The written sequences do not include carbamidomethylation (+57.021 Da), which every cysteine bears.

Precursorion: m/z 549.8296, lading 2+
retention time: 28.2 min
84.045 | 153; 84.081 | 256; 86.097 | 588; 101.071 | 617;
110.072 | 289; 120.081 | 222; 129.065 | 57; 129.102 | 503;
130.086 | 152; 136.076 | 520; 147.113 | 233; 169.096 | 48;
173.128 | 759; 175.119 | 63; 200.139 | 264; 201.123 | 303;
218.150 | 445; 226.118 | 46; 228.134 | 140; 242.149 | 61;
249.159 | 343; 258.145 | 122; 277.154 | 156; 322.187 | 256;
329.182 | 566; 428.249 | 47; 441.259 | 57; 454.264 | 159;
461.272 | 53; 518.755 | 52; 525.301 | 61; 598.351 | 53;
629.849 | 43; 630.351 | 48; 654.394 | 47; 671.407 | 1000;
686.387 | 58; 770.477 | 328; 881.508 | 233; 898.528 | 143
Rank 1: SLQVPLKDAK - 99%
Calculated monoisotopic mass: 1097.6445 Da
Precursor error: +0.2 ppm
Matched intensity: 75%
Measured neutral mass: 1097.645 Da
Termini: one end was not made by the enzyme
Order taken from the database: S1-L2, K7-D8
Fragment assignments: 84.045 -> imm Q-NH3, 84.081 -> imm K-NH3, 86.097 -> imm L/I, 101.071 -> imm Q, 129.102 -> y1-H2O+, 130.086 -> y1-NH3+, 147.113 -> y1+, 173.128 -> a2+, 200.139 -> y2-H2O+, 201.123 -> b2+, 218.150 -> y2+, 228.134 -> internal-QV, 242.149 -> internal-LQ, 329.182 -> b3+, 428.249 -> b4+, 441.259 -> b8++, 454.264 -> internal-PLKD, 461.272 -> y4+, 525.301 -> b5+, 671.407 -> y6+, 770.477 -> y7+, 881.508 -> b8+, 898.528 -> y8+

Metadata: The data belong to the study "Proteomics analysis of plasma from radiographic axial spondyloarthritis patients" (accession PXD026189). The sample is from Homo sapiens. Sample details: material: depleted plasma; treatment: adalimumab; clinical group: axial spondyloarthritis, responder. The protease here was trypsin. Instrument of acquisition: Q Exactive HF.